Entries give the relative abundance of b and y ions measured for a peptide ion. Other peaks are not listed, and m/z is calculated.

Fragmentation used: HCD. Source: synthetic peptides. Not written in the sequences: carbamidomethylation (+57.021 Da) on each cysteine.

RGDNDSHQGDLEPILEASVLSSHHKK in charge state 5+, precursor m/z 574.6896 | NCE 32
662.779;100% b12++
541.716;91% b10++
668.373;51% y12++
598.258;46% b11++
935.542;30% y8
547.309;20% y10++
611.831;20% y11++
418.741;19% y7++
773.441;17% y14++
147.113;16% y1
723.390;15% y6
711.306;14% b13++
515.963;14% y14+++
836.474;12% y7
455.692;12% b8++
468.275;11% y8++
767.848;11% b14++
782.318;9% b7
558.227;8% b5
1022.574;7% y9
636.358;7% y5
724.915;6% y13++
511.791;5% y9++
484.202;4% b9++
275.208;4% y2
1222.654;4% y11
1093.611;4% y10
329.157;3% b3
412.267;3% y3
549.326;3% y4

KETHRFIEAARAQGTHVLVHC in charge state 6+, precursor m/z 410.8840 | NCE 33
179.048;100% y1
316.107;62% y2
528.260;24% y4
415.176;19% y3
473.914;13% y13+++
627.328;10% y5
554.623;9% y15+++
516.928;8% y14+++
382.697;8% y6++
461.732;7% y8++
450.235;6% y12+++
400.214;6% b6++
831.431;5% y15++
447.246;5% b11+++
521.277;5% b8++
566.301;4% b15+++
395.212;4% b10+++
670.365;4% b11++
456.756;3% b7++
326.680;3% b5++
848.948;3% b15++
359.193;3% b3
433.221;2% y7++
639.330;2% y11++
532.618;2% b14+++
798.424;2% b14++
258.145;2% b2
799.421;2% b6
513.611;2% b13+++
611.987;2% b16+++
917.477;2% b16++
267.145;1% b6+++

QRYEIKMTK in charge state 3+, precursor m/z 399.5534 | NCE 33
147.113;100% y1
577.273;91% b4
379.201;47% y3
248.160;46% y2
690.357;30% b5
507.296;30% y4
285.167;11% b2
818.452;11% b6
310.694;8% y5++
448.230;8% b3
475.250;8% b7++

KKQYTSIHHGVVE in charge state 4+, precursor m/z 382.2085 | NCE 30
590.815;100% b10++
148.060;94% y1
394.212;65% b10+++
129.102;45% b2++
640.349;43% b11++
493.775;37% b8++
375.205;24% b9+++
562.304;22% b9++
548.319;20% b4
403.219;10% y4
986.542;9% b8
257.197;9% b2
247.129;7% y2
1123.601;5% b9
489.754;5% y9++
849.483;4% b7
427.235;4% b11+++
736.399;4% b6
325.187;3% b5++